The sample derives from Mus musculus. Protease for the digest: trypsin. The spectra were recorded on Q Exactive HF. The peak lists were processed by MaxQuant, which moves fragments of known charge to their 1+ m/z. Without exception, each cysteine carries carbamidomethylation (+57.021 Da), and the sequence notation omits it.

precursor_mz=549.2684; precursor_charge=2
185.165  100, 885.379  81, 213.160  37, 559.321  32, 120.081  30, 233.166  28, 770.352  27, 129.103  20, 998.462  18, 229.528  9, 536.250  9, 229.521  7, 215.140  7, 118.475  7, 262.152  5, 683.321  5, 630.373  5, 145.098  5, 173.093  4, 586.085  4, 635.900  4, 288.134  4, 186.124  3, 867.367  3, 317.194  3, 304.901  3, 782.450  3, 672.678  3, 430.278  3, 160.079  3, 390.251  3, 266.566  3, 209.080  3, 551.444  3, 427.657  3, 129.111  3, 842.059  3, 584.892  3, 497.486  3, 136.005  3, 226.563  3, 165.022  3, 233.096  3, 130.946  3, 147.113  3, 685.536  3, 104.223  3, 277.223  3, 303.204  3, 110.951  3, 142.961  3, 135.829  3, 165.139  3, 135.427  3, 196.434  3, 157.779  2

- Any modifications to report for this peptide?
  None.

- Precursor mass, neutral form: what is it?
  Evaluating 2 × (m/z − 1.00728) gives 1096.522 Da.

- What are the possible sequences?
  VLDSFSNGMK
Confidence: 0.99

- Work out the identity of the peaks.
    185.17 a2
  885.38 y8
  213.16 b2
  120.08 F immonium
  770.35 y7
  129.10 y1-18
  998.46 y9
  536.25 y5
  683.32 y6
  867.37 y8-18
  147.11 y1

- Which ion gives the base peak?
  m/z 185.165 represents a2, namely the first 2 residues (VL), charge 1+, minus CO.